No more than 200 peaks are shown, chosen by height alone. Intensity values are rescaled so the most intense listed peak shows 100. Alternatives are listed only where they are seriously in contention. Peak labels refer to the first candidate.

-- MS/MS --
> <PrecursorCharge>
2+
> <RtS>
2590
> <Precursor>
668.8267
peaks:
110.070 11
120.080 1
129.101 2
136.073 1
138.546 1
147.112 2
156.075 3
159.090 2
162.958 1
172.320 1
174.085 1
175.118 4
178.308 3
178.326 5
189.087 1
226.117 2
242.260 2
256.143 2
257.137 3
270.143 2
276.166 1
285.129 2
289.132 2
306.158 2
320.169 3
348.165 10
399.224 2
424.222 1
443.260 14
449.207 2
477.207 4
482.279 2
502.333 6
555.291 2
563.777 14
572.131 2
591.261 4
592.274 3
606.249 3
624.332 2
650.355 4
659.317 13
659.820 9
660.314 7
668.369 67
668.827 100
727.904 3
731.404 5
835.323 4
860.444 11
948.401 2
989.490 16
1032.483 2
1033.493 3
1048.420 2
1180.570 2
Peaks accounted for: 110.070: imm H | 175.118: y1 | 276.166: y2 | 320.169: a3 | 348.165: b3 | 477.207: b4 | 502.333: y4 | 563.777: y9++ | 606.249: b5 | 668.827: precursor++ | 731.404: y6 | 835.323: b7 | 860.444: y7 | 948.401: b8 | 989.490: y8
Sequence: (-17.03)-QVHEENDLLTR
Probability correct: 99%
Mods: cyclisation to pyroglutamate on the N-terminus
Monoisotopic mass: 1335.6419 Da
Mass error: -2.3 ppm
Share of listed intensity explained: 51%
Cleavages seen: 8 of 10
Neutral mass: 1335.639 Da
Residues whose order the peaks leave open: Q1-V2, N6-D7

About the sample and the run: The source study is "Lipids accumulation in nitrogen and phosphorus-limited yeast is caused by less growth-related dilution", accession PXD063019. Organisms in this study: Yarrowia lipolytica and Rhodotorula toruloides. Experimental condition: strain: IFO0880; material: cells; method: label-free data-dependent acquisition, Orbitrap Fusion Lumos. Proteolysis was carried out with trypsin. Fragmentation used: HCD.